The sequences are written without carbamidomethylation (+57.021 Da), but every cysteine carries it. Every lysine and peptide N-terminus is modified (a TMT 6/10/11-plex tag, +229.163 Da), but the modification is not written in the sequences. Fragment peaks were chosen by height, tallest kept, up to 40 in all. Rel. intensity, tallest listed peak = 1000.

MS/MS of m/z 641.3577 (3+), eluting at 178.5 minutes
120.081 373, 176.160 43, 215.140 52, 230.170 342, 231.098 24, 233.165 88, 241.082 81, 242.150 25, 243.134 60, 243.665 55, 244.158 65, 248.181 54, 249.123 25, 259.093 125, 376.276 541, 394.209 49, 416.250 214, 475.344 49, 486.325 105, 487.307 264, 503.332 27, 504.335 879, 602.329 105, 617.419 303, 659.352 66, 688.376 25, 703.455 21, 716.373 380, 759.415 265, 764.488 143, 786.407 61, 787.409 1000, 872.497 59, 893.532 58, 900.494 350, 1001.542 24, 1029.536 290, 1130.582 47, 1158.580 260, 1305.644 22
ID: WWGGAIEEFIQK
Estimated probability: 0.99
Modified residues: only the fixed ones; Elemental formula: C87[13C]8H138N18[15N]2O22; Precursor mass error: +0.5 ppm; Share of listed intensity explained: 93%; Bond coverage: 11 of 11; From protein: Phospholipase D1 (PLD1, Q13393); Location: 318-329; Observed mass: 1921.051 Da; Stretches of unproven order: none
Ion assignments: 787.41 b5, 504.34 y2, 376.28 y1, 716.37 b4, 120.08 F immonium, 900.49 b6, 230.17 intact tag, 617.42 y3, 1029.54 b7, 759.42 a5, 487.31 y2-NH3, 1158.58 b8, 416.25 b1, 764.49 y4, 259.09 internal EE, 602.33 b2, 486.33 y2-H2O, 241.08 internal EE-H2O, 659.35 b3, 244.16 y2-NH3²⁺, 243.13 internal IE, 872.50 a6, 893.53 y5, 215.14 internal IE-CO, 1130.58 a8, 242.15 internal IQ, 688.38 a4, 1001.54 a7, 231.10 internal EE-CO, 1305.64 b9

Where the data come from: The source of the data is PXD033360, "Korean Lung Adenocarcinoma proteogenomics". The sample under study is from Homo sapiens. The digest was prepared with trypsin. Instrument: Q Exactive (fragmentation by HCD).